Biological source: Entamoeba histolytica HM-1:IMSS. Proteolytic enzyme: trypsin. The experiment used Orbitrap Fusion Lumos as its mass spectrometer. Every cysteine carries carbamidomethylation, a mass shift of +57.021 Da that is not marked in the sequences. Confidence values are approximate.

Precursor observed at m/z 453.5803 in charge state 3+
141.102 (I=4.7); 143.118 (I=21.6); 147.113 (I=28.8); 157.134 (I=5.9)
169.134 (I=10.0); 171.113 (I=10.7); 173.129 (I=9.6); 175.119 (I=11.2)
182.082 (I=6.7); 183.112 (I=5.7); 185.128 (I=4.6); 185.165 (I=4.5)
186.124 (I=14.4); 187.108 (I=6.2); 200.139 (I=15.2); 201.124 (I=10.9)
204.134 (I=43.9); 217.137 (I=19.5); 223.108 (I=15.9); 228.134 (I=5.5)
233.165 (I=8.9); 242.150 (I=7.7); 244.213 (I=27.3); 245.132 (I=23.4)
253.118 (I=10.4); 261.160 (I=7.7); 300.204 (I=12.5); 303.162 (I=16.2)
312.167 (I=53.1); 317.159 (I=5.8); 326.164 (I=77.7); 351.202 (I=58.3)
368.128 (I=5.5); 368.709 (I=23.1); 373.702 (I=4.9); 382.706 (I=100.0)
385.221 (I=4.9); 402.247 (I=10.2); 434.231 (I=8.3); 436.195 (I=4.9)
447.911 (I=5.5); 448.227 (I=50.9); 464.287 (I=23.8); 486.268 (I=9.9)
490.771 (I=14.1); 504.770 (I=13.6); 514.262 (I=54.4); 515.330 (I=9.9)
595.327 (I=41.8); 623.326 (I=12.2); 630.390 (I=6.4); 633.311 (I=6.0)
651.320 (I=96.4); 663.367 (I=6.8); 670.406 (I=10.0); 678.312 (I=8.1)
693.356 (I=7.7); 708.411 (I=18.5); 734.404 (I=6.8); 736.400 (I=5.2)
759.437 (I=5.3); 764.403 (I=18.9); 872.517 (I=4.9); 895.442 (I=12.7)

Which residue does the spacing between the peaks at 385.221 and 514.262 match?
Gap 129.041: glutamate (E), residue mass 129.043.

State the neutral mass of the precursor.
Computed: 1357.719 Da. Method: (m/z − 1.00728) × 3.

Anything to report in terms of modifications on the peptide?
None to report.

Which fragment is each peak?
y1 147.113 | y2 204.134 | y3 351.202 | y4 464.287 | y5 595.327 | y6 708.411 | b3 385.221 | b4 514.262 | b5 651.320 | b5++ 326.164 | b6 764.403 | b6++ 382.706 | b7 895.442 | b7++ 448.227 | b8++ 504.770 | y2-H2O 186.124 | y2-NH3 187.108 | b5-H2O 633.311 | b5-H2O++ 317.159 | b6-H2O++ 373.702 | a4 486.268 | a5 623.326 | int(LM-CO) 217.137 | int(IF-CO) 233.165 | int(LM) 245.132 | int(IF) 261.160

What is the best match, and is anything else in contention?
#1 ERVEHLMIFGK, 0.99

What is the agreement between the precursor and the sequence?
The m/z calculates to 453.5798, so the error is +1.1 ppm.

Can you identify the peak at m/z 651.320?
m/z 651.320, ion b5, the first 5 residues (ERVEH), charge 1+.